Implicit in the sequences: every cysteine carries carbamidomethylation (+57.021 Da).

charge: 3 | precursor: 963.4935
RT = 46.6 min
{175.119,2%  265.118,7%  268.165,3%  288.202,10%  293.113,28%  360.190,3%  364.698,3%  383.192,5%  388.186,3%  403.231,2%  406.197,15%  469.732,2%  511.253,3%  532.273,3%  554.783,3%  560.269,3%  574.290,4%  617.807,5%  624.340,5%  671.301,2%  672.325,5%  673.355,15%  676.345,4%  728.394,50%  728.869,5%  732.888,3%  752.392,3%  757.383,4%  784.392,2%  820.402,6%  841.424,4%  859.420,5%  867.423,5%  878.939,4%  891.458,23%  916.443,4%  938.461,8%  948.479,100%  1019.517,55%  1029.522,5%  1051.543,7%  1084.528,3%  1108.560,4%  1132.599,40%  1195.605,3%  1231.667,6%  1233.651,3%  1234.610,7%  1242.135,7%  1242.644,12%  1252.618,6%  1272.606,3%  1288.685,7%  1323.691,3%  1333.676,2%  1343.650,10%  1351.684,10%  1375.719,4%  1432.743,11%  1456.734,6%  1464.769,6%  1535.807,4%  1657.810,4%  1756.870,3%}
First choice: EYIPAVDAGIQDALGSGVLAGYPVEDLR
Chance of being right: 98%
Runners-up: none
PTMs: none
Molecular formula: C129H202N32O43
Matched intensity: 78%
Backbone bonds with an ion: 22 of 27
From protein: Elongation factor G (fusA2, A0A0D8FXL9)
Species: Ferrimicrobium acidiphilum
Residues the ladder does not order: E1-Y2, P4-A5, D7-A8, Q11-D12, P23-V24
Explained peaks:
- 175.119: y1
- 265.118: a2
- 268.165: int(PAV)
- 288.202: y2
- 293.113: b2
- 360.190: int(YPV)
- 364.698: y6++
- 383.192: int(PAVD)
- 388.186: b3-H2O
- 403.231: y3
- 406.197: b3
- 511.253: int(PAVDAG)
- 532.273: y4
- 574.290: b5
- 673.355: b6
- 728.394: y6
- 859.420: b8
- 891.458: y7
- 916.443: b9
- 948.479: y8
- 1019.517: y9
- 1029.522: b10
- 1108.560: y22++
- 1132.599: y10
- 1231.667: y11
- 1242.135: y25++
- 1242.644: y25++ isotope
- 1272.606: b12
- 1288.685: y12
- 1343.650: b13
- 1375.719: y13
- 1432.743: y14
- 1456.734: b14
- 1657.810: b17
- 1756.870: b18

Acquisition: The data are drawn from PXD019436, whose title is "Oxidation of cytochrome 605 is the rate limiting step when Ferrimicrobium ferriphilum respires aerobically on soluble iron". The material is from Ferrimicrobium acidiphilum DSM 19497. Sample conditions: strain: DSM 19497; material: cells. Protease used: trypsin. Spectra from Orbitrap Fusion, fragmentation method HCD.